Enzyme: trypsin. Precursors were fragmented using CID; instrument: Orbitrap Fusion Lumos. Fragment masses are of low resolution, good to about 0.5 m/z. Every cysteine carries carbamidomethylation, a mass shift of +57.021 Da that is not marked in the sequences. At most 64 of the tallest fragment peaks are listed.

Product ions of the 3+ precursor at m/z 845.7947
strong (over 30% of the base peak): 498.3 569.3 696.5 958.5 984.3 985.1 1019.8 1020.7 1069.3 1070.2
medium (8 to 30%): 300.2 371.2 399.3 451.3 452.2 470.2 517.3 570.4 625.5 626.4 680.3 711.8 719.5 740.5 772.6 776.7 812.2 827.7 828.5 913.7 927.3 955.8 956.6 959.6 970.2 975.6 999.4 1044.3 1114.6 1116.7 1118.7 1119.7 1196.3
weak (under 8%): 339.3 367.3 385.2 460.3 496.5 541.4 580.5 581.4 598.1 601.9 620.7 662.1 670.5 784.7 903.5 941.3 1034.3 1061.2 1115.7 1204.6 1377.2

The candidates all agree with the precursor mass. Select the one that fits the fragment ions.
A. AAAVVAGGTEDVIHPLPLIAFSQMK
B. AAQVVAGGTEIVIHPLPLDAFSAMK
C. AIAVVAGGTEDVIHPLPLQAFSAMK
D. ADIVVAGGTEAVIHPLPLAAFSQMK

Result: D, ADIVVAGGTEAVIHPLPLAAFSQMK. b and y ions matched in the spectrum: 5 for A, 5 for B, 9 for C and 21 for D.

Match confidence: high
Ions assigned: 601.9 y11 2+ | 670.5 y12 2+ | 776.7 y14 2+ | 927.3 y17 2+ | 955.8 y18 2+ | 984.3 y19 2+ | 1019.8 y20 2+ | 680.3 y20 3+ | 1069.3 y21 2+ | 1118.7 y22 2+ | 300.2 b3 | 399.3 b4 | 498.3 b5 | 569.3 b6 | 626.4 b7 | 772.6 b16 2+ | 371.2 a4 | 541.4 a6 | 812.2 y15 2+ or b17-H2O 2+ | 570.4 b6 isotope